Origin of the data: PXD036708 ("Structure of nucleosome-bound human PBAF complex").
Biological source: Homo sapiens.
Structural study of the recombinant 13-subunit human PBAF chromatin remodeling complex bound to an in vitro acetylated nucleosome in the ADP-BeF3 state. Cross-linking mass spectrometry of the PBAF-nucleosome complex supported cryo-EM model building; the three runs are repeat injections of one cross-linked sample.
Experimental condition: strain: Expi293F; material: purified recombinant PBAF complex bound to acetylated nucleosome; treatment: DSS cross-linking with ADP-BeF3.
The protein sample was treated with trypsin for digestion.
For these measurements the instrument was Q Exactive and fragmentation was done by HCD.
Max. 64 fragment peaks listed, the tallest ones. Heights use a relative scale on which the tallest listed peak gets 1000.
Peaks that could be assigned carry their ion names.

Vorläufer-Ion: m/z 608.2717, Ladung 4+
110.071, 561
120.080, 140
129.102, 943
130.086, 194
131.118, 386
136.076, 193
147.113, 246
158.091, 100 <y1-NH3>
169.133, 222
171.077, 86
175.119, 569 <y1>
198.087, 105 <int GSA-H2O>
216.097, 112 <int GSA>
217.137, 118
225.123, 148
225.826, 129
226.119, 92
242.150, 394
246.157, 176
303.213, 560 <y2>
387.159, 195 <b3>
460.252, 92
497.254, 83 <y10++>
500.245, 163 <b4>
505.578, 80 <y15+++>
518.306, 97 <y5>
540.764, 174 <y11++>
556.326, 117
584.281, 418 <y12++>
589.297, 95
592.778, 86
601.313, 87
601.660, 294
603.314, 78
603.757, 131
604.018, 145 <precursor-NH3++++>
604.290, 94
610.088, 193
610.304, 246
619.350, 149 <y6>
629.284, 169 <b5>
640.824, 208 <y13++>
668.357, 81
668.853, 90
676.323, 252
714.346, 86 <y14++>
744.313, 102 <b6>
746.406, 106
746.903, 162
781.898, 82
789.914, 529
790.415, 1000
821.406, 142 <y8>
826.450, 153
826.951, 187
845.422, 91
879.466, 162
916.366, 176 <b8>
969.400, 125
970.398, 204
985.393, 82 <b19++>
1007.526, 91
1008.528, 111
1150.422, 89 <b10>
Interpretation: RDDIEDGDSM[Oxidation]ISSATSDTGSAKR (99%)
Chemical formula: C93H156N30O44S
Intensity explained: 31%
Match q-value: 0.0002
From protein: Protein polybromo-1 (PBRM1, Q86U86)
Position in protein: 490-512
Organism: Homo sapiens
Residues whose order the peaks leave open: R1-D3, G7-D8, A14-T15, S16-D17, S20-A21